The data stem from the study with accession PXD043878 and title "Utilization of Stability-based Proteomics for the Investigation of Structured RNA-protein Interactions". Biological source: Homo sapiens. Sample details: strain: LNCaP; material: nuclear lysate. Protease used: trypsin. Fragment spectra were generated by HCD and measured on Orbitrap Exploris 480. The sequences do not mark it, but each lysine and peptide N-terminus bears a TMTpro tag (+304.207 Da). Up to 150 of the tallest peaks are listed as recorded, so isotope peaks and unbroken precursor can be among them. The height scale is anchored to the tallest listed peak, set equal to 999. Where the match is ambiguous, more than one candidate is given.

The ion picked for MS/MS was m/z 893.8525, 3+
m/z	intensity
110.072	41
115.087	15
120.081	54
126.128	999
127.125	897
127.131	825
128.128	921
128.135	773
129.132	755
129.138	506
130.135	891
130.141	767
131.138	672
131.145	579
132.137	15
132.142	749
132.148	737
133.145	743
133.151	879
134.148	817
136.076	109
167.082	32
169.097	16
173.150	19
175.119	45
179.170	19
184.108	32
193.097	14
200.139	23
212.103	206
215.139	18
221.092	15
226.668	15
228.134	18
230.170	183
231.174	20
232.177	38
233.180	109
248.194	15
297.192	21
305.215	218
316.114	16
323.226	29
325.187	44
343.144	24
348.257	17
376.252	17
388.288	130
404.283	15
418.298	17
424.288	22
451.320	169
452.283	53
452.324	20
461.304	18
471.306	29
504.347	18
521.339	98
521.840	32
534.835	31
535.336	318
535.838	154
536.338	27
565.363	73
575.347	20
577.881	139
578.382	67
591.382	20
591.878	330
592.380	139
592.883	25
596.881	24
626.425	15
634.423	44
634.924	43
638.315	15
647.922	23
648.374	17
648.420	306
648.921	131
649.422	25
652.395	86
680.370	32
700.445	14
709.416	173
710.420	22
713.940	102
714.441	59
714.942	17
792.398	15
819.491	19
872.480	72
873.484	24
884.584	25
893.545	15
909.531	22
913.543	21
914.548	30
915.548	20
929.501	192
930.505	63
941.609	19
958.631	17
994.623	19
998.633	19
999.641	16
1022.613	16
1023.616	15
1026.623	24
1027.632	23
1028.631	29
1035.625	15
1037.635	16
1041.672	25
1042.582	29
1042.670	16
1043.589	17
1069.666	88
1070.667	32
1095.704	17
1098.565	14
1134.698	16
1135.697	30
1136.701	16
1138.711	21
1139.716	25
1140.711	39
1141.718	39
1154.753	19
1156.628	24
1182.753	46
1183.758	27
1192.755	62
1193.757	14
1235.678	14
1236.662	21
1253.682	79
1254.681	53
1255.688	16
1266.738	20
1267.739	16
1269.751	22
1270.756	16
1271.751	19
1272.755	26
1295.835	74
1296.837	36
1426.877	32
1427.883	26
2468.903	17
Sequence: FKGQILMPNIGYGSNK
Estimated confidence: 99%
Modifications: only the fixed ones
Chemical formula: C104[13C]21H202N24[15N]6O31S
Theoretical neutral mass: 2678.5400 Da
Precursor error: -1.6 ppm
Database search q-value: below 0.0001
From protein: Large ribosomal subunit protein eL32 (RPL32, P62910)
Position in protein: 49-64
Protein's organism: Homo sapiens
Precursor neutral mass: 2678.536 Da
Residues whose order the peaks leave open: none
Explained peaks:
120.08	F immonium
126.13	reporter ion
127.13	reporter ion
127.13	reporter ion
128.13	reporter ion
128.14	reporter ion
129.13	reporter ion
129.14	reporter ion
130.14	reporter ion
130.14	reporter ion
131.14	reporter ion
131.15	reporter ion
132.14	reporter ion
132.14	reporter ion
132.15	reporter ion
133.15	reporter ion
133.15	reporter ion
134.15	reporter ion
136.08	Y immonium
184.11	internal PN-CO
193.10	internal GY-CO
200.14	internal NI-CO
212.10	internal PN
221.09	internal GY
228.13	internal NI
305.22	cleaved tag
325.19	internal PNI
343.14	internal MPN
424.29	a1+
451.32	y1+
452.28	b1+
452.32	y1+ iso1
471.31	b3++
535.34	b4++
535.84	b4++ iso1
536.34	b4++ iso2
565.36	y2+
591.88	b5++
592.38	b5++ iso1
592.88	b5++ iso2
648.42	b6++
648.92	b6++ iso1
649.42	b6++ iso2
652.40	y3+
709.42	y4+
710.42	y4+ iso1
713.94	b7++
714.44	b7++ iso1
714.94	b7++ iso2
819.49	b9++
872.48	y5+
873.48	y5+ iso1
884.58	b2+
929.50	y6+
930.51	y6+ iso1
941.61	b3+
1041.67	a4+
1042.58	y7+
1042.67	a4+ iso1
1043.59	y7+ iso1
1069.67	b4+
1070.67	b4+ iso1
1154.75	a5+
1156.63	y8+
1182.75	b5+
1183.76	b5+ iso1
1235.68	y9-H2O+
1236.66	y9-NH3+
1253.68	y9+
1254.68	y9+ iso1
1255.69	y9+ iso2
1295.84	b6+
1296.84	b6+ iso1
1426.88	b7+
1427.88	b7+ iso1